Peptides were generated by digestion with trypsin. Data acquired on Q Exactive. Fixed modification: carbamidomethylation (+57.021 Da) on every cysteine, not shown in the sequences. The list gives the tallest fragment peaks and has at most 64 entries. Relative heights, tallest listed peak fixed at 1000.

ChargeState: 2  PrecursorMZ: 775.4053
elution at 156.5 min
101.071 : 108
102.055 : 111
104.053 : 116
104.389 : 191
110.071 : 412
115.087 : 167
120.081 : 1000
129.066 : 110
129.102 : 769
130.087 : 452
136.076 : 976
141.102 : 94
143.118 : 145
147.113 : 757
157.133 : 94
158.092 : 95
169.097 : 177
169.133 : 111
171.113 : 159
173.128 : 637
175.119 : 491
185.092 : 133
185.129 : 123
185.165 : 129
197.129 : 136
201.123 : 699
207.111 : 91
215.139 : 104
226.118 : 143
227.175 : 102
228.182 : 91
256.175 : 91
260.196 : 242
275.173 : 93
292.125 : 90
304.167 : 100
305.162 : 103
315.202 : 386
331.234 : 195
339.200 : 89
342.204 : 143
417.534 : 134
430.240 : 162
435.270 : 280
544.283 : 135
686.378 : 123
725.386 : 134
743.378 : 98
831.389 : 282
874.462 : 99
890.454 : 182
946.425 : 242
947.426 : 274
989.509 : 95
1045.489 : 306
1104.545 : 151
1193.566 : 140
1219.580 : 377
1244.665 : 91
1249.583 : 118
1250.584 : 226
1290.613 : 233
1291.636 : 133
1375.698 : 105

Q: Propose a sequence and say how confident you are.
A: RVPAMSTFVDDALK
Reliability: 99%
Could also be: none close

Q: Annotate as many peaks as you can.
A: 104.053 = imm. M, 120.081 = imm. F, 129.102 = y1-H2O, 130.087 = y1-NH3, 147.113 = y1, 228.182 = a2, 256.175 = b2, 260.196 = y2, 331.234 = y3, 725.386 = b7-H2O, 743.378 = b7, 890.454 = b8, 989.509 = b9, 1104.545 = b10, 1219.580 = b11, 1290.613 = b12, 1375.698 = y13-H2O
Further peaks fit a co-eluting peptide: SLVGFVDGTENPTGR, charge 2, m/z 774.88; its peaks: 175.119 = y1, 201.123 = b2, 430.240 = y4, 544.283 = y5, 831.389 = y8, 946.425 = y9, 1045.489 = y10, 1249.583 = y12